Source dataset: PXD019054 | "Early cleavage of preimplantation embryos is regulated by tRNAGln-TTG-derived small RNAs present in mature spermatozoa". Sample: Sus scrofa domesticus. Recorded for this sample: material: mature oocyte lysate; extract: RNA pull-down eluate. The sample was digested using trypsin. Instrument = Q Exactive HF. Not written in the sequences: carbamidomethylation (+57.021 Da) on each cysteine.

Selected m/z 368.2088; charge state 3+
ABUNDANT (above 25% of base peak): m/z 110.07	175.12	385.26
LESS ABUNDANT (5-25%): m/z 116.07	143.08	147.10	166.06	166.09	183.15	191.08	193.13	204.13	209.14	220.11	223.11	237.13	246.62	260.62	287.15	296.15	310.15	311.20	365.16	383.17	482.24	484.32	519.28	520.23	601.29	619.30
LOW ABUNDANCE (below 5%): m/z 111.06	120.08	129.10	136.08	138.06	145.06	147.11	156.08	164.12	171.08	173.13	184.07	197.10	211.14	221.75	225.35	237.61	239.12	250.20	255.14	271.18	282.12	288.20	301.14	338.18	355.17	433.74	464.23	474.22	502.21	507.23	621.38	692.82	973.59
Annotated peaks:
mz,ion
175.12,y1 +R
288.20,y2 +L
385.26,y3 +P
193.13,y3^2
484.32,y4 +V
621.38,y5 +H
311.20,y5^2
433.74,y8^2 +TGS
237.13,b2 +VH
338.18,b3 +T
482.24,b5 +GS
619.30,b6 +H
310.15,b6^2
271.18,y2-17
464.23,b5-18
601.29,b6-18
301.14,b6-18^2
209.14,a2
145.06,int. GS
183.15,int. PL-28
211.14,int. PL
239.12,int. HT
282.12,int. GSH
383.17,int. HTGS
110.07,immonium H
Sequence: VHTGSHVPLR
Probability: 0.99
Alternative assignments: none
Molecular formula: C48H79N17O13
Intensity explained: 56%
Bond coverage: 7 of 9
Precursor neutral mass: 1101.605 Da
Termini: one end was not made by the enzyme
Order not fixed by the main ion series: V1-H2, G4-S5